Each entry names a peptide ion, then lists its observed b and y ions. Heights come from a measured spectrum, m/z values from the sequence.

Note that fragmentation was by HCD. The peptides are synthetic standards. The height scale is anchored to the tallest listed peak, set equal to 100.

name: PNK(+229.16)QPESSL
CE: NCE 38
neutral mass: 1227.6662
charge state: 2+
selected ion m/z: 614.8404
                  MZ    RelativeIntensity           Annotation
             132.102                    9                   y1
             212.103                   26                   b2
             219.134                   12                   y2
             306.166                    6                   y3
             349.213                   56                 b4^2
             397.740                   19                 b5^2
             462.261                   18                 b6^2
             505.777                    9                 b7^2
             532.261                   43                   y5
             549.293                    3                 b8^2
             569.361                   53                   b3
             697.419                  100                   b4
             923.515                    6                   b6
            1010.547                    2                   b7
            1017.578                    8                   y7
            1131.621                    7                   y8

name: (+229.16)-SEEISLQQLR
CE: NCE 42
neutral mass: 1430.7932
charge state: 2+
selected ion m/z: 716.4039
                  MZ    RelativeIntensity           Annotation
             175.119                  100                   y1
             288.203                   17                   y2
             317.202                   27                   b1
             416.262                   12                   y3
             446.245                   37                   b2
             544.320                    9                   y4
             575.287                   83                   b3
             657.404                    7                   y5
             688.371                   41                   b4
             744.436                   12                   y6
             775.404                   57                   b5
             857.520                   16                   y7
             888.488                   15                   b6
             986.563                    9                   y8
            1016.546                   11                   b7
            1115.605                    5                   y9
            1144.605                    3                   b8

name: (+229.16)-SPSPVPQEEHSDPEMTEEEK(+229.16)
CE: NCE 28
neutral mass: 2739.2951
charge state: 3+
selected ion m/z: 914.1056
                  MZ    RelativeIntensity           Annotation
             317.202                   18                   b1
             376.276                    9                   y1
             501.287                    9                   b3
             505.318                    7                   y2
             611.297                    7                 y8^2
             634.361                    9                   y3
             659.335                   22                b10^2
             697.408                   60                   b5
             702.852                   21                b11^2
             760.365                  100                b12^2
             763.404                    9                   y4
             780.856                   17                y11^2
             808.891                    3                b13^2
             845.377                    7                y12^2
             864.451                   17                   y5
             873.413                   14                b14^2
             909.899                    2                y13^2
             922.520                    5                   b7
             938.933                    8                b15^2
             989.457                    2                b16^2
             995.492                   10                   y6
            1022.454                   25                y15^2
            1051.562                   11                   b8
            1053.978                    4                b17^2
            1118.499                    3                b18^2
            1120.515                    3                y17^2
            1124.534                    3                   y7
            1180.605                   18                   b9
            1183.021                    3                b19^2
            1212.557                   10                y19^2
            1221.587                   64                   y8
            1317.664                    2                  b10
            1336.614                   12                   y9
            1423.646                   14                  y10
            1519.723                    3                  b12
            1560.705                    2                  y11

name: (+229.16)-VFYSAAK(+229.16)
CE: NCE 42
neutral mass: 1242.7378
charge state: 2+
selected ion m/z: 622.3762
                  MZ    RelativeIntensity           Annotation
             329.239                   86                   b1
             376.276                  100                   y1
             447.313                   37                   y2
             476.307                   56                   b2
             518.350                   26                   y3
             605.382                   47                   y4
             639.370                   33                   b3
             726.402                   25                   b4
             768.445                   26                   y5
             797.440                   17                   b5
             868.477                   15                   b6
             915.514                   31                   y6

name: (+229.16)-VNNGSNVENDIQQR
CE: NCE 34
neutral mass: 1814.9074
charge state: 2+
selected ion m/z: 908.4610
                  MZ    RelativeIntensity           Annotation
             175.119                   29                   y1
             303.178                    8                   y2
             329.239                   45                   b1
             431.236                   12                   y3
             443.282                   20                   b2
             544.320                  100                   y4
             557.324                   17                   b3
             614.346                    9                   b4
             659.347                    7                   y5
             701.378                   11                   b5
             773.390                   22                   y6
             815.421                   22                   b6
             902.433                   12                   y7
             914.489                   20                   b7
            1001.501                    7                   y8
            1043.532                   16                   b8
            1115.544                    6                   y9
            1157.575                    5                   b9
            1202.576                    6                  y10
            1259.597                   13                  y11
            1272.602                   45                  b10
            1373.640                    9                  y12
            1385.686                   10                  b11
            1487.683                   26                  y13
            1513.744                    5                  b12
            1641.803                    5                  b13